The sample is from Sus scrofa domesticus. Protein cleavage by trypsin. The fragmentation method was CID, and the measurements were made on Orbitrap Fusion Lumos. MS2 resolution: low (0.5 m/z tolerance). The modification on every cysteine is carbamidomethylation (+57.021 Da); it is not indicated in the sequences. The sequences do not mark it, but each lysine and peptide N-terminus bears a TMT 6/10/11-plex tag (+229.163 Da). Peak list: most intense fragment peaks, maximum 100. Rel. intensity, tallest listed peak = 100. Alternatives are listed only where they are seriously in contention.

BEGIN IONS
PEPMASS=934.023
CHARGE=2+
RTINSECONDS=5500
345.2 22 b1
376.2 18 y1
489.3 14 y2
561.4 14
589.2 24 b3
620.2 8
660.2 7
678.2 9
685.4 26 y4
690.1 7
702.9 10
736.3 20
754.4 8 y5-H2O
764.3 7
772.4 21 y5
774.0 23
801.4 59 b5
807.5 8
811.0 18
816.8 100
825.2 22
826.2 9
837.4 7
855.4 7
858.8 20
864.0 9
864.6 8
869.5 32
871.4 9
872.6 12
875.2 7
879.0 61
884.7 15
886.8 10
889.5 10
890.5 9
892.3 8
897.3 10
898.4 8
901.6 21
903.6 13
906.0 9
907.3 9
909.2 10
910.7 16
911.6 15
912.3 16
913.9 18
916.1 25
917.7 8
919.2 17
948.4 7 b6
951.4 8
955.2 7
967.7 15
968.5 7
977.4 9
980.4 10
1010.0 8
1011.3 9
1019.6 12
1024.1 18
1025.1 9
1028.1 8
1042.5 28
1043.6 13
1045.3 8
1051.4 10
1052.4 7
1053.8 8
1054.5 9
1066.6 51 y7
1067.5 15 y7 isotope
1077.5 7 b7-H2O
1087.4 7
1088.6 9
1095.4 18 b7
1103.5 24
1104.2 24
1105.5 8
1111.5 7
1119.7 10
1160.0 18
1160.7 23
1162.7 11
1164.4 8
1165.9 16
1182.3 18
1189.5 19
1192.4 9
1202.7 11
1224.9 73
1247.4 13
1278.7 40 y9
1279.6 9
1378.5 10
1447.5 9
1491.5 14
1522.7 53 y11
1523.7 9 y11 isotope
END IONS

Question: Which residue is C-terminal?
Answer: Lysine, K.

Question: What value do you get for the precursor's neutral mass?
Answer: 1866.031 Da. Working: subtract the proton mass 1.00728 from the m/z, then multiply by 2.

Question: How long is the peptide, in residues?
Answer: Residues: 12.

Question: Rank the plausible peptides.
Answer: {"DPFPDFFSPVLK": "99%"}

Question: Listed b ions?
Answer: b1, b3, b5, b6 and b7.

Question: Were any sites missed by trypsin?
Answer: No.

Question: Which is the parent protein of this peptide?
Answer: Fibrinogen alpha chain (A0A8D1JIP8), residues 589 to 600 (not unique: other genes encoding it, 16).